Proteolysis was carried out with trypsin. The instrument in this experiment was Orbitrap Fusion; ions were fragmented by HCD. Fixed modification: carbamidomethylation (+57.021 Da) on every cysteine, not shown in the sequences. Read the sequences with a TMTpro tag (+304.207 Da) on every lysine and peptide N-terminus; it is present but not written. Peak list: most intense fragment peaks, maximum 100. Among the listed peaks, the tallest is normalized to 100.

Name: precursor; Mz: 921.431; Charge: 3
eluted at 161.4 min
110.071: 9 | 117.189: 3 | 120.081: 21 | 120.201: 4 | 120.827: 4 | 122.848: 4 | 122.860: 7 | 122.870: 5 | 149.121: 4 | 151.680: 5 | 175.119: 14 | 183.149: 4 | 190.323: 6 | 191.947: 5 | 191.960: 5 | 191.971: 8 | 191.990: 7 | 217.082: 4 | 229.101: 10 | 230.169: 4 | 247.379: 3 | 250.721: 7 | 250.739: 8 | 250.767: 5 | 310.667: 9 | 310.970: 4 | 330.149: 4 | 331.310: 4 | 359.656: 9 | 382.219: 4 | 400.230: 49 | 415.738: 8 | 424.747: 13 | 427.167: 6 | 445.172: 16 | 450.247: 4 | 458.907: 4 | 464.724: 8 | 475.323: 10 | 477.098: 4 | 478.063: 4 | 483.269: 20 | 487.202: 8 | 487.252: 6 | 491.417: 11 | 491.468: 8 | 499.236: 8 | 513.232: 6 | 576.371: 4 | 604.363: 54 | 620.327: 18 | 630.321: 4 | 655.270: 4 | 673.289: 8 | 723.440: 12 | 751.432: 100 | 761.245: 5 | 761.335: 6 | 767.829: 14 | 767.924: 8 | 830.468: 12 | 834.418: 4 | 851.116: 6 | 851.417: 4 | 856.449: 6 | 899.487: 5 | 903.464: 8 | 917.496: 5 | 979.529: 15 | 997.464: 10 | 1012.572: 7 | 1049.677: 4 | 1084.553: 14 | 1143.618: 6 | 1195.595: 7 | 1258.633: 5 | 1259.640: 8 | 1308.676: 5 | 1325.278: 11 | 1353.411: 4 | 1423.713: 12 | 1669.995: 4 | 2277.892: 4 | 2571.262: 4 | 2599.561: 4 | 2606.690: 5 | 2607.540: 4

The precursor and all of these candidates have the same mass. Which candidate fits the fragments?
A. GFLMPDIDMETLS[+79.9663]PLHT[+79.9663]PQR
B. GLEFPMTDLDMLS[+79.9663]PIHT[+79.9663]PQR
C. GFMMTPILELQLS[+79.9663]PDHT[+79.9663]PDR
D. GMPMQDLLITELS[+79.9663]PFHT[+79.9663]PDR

Select B (GLEFPMTDLDMLS[+79.9663]PIHT[+79.9663]PQR). Matches among the b and y ions: 4 for A, 11 for B, 1 for C and 1 for D.

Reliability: high
Ion assignments: y1 = 175.119, y3 = 400.230, y5(2+) = 359.656, y7(2+) = 464.724, b2 = 475.323, b3 = 604.363, b4 = 751.432, b6 = 979.529, b8 = 1195.595, b9 = 1308.676, b10 = 1423.713, y3-18 = 382.219, y4-98 = 483.269, y5-98 = 620.327, y5-98(2+) = 310.667, y7-98(2+) = 415.738, y8-98 = 997.464, y8-98(2+) = 499.236, b5-18 = 830.468, a3 = 576.371, a4 = 723.440, internal TD = 217.082, internal PM = 229.101, internal PMT = 330.149, internal PMTD = 445.172, internal LEFP = 487.252, internal PMTDLD = 673.289, imm. H = 110.071, imm. F = 120.081